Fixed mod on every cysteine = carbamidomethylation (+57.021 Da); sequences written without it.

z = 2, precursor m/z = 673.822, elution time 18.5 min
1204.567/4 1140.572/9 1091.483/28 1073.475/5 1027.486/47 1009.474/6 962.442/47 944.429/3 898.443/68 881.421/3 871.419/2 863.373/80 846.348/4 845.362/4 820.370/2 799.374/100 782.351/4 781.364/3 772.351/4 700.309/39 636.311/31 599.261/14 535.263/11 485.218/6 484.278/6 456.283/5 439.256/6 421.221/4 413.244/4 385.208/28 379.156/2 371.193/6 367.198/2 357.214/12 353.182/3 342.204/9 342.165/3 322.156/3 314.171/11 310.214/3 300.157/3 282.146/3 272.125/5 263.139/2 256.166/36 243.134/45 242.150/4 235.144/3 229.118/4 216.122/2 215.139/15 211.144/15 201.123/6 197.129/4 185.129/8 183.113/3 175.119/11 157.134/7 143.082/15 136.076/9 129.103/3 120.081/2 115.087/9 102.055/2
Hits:
* AALEVYTNYM[Oxidation]R | secure
Modified residues: oxidation on M10
Elemental formula: C59H91N15O19S
Monoisotopic mass: 1345.6336 Da
Matched intensity: 89%
Organism: Vibrio cholerae
Observed mass: 1345.629 Da
Stretches of unproven order: none
Fragment ions: 175.119 y1, 322.156 y2, 485.218 y3, 599.261 y4, 700.309 y5, 863.373 y6, 962.442 y7, 1091.483 y8, 1204.567 y9, 143.082 b2, 256.166 b3, 385.208 b4, 484.278 b5, 421.221 y3-CH4SO, 535.263 y4-CH4SO, 636.311 y5-CH4SO, 799.374 y6-CH4SO, 845.362 y6-H2O, 846.348 y6-NH3, 898.443 y7-CH4SO, 944.429 y7-H2O, 1027.486 y8-CH4SO, 1073.475 y8-H2O, 1140.572 y9-CH4SO, 367.198 b4-H2O, 115.087 a2, 357.214 a4, 456.283 a5, 157.134 internal AL-CO, 185.129 internal AL, 201.123 internal EV-CO, 215.139 internal LE-CO, 229.118 internal EV, 235.144 internal VY-CO, 243.134 internal LE, 263.139 internal VY, 314.171 internal ALE, 342.204 internal LEV, 102.055 imm E, 136.076 imm Y

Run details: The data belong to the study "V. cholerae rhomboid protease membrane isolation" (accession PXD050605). The sample was prepared from Vibrio cholerae O1 biovar El Tor str. N16961. Experimental condition: strain: N16961; material: membrane fraction; fraction: gel band 10. The digest was prepared with trypsin. Instrument = Orbitrap Fusion Lumos.